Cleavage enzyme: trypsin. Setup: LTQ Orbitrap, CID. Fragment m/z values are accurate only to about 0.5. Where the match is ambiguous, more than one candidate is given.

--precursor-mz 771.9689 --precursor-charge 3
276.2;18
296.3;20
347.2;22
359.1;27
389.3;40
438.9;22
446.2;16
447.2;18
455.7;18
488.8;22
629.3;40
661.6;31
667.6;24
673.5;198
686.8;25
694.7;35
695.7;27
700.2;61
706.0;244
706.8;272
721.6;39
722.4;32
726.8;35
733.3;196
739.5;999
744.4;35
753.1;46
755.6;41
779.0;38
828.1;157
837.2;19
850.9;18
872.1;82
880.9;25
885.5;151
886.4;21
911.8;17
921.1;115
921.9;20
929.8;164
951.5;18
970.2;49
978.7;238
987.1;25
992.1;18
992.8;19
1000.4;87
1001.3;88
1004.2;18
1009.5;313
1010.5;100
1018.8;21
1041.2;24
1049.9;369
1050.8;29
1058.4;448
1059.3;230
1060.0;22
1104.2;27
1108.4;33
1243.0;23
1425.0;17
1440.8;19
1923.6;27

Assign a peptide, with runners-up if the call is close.
1. VVC[Carbamidomethyl]DADDS[Phospho]DS[Phospho]DVVSDKSGKR - high
2. VVC[Carbamidomethyl]DADDS[Phospho]DSDVVS[Phospho]DKSGKR - very low

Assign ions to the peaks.
359.1: b3 | 389.3: y7^2+ | 438.9: y8^2+ | 447.2: y4 | 629.3: y11^2+ | 673.5: y6-17 or y18-98^3+ | 686.8: y12^2+ | 706.0: y18^3+ | 721.6: y13-98^2+ | 733.3: y19-18^3+ or y19-17^3+ | 739.5: p-98^3+ | 779.0: y14-98^2+ | 828.1: y14^2+ | 872.1: y16-98^2+ | 885.5: y15^2+ or b16-98^2+ | 921.1: y16^2+ | 929.8: y17-98^2+ | 978.7: y17^2+ | 1009.5: y18-98^2+ | 1058.4: y18^2+ | 1108.4: y19^2+

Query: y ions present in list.
y4, y7, y8, y11, y12, y14, y16, y17, y18 and y19.

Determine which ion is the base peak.
m/z 739.5, ion p-98^3+, the whole peptide after loss of phosphoric acid.